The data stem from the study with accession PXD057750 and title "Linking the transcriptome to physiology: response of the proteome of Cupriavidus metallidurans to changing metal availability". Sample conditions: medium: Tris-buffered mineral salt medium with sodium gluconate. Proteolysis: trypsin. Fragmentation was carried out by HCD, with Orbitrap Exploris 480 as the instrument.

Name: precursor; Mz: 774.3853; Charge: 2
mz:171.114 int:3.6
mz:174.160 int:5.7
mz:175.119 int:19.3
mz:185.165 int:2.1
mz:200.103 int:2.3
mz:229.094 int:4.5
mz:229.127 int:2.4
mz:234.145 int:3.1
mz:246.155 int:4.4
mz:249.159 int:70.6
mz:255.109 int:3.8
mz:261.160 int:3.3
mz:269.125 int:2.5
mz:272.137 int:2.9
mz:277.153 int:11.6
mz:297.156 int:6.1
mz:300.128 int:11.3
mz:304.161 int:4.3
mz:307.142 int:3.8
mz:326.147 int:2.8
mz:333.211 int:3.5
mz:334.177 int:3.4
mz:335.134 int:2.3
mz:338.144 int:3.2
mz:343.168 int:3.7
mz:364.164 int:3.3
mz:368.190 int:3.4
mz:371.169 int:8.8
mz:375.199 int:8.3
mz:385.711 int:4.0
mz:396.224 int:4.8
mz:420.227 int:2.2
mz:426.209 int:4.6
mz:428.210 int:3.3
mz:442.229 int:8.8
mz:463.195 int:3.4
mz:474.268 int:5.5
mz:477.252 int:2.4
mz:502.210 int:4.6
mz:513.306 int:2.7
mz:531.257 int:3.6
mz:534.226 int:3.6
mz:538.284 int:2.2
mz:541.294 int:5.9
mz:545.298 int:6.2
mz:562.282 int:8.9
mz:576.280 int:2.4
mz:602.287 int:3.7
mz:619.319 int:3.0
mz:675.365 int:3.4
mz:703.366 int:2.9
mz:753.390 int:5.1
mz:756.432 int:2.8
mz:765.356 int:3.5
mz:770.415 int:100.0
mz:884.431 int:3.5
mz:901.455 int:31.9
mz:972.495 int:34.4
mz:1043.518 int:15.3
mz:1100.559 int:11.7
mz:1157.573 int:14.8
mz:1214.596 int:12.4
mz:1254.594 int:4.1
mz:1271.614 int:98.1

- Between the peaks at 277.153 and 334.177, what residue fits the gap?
  The two peaks differ by 57.024; this matches glycine (G), residue mass 57.021.

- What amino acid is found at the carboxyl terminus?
  The residue is arginine (R).

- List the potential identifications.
  1. YIGGGGAAMPQAVAER 99%

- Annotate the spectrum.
  175.12 y1; 304.16 y2; 375.20 y3; 474.27 y4; 545.30 y5; 770.42 y7; 901.46 y8; 972.50 y9; 1100.56 y11; 1157.57 y12; 1214.60 y13; 1271.61 y14; 277.15 b2; 334.18 b3; 576.28 b7; 753.39 y7-NH3; 884.43 y8-NH3; 442.23 y8-H2O++; 1254.59 y14-NH3; 249.16 a2; 171.11 internal-IG; 200.10 internal-QA; 229.09 internal-GGGG; 297.16 internal-PQA; 396.22 internal-PQAV

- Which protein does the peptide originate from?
  Long-chain-fatty-acid-CoA ligase (Acyl-CoA synthetase (AMP-forming)/AMP-acid ligase II) (fadD, Q1LK14), residues 329 to 344.